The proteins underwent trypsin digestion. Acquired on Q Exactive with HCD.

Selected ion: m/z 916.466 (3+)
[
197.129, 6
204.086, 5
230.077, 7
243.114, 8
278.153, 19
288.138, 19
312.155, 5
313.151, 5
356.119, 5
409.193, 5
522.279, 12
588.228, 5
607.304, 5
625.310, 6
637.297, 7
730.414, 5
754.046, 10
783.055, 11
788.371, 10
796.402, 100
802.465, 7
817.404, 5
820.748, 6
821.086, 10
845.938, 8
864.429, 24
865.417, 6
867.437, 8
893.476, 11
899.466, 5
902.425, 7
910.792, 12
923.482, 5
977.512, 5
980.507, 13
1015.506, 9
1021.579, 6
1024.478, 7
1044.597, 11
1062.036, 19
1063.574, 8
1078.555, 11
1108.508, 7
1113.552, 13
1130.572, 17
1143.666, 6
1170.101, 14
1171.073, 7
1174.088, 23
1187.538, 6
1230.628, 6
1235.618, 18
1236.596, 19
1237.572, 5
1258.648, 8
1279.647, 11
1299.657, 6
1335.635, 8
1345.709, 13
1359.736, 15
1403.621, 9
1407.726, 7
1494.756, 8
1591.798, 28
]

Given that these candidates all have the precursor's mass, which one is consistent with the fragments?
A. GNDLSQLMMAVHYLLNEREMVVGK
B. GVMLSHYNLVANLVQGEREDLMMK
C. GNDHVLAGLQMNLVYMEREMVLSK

B fits best.

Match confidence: 0.99
Explained peaks:
278.153 → y2+
409.193 → y3+
522.279 → y4+
637.297 → y5+
1108.508 → y9+
1335.635 → y11+
817.404 → y14++
923.482 → y16++
980.507 → y17++
1062.036 → y18++
1130.572 → y19++
1174.088 → y20++
1230.628 → y21++
820.748 → y21+++
864.429 → y22+++
288.138 → b3+
625.310 → b6+
788.371 → b7+
902.425 → b8+
1015.506 → b9+
1299.657 → b12+
1113.552 → b20++
1170.101 → b21++
1235.618 → b22++
607.304 → b6-H2O+
1494.756 → b14-NH3+
910.792 → p-NH3+++
821.086 → y21+++ isotope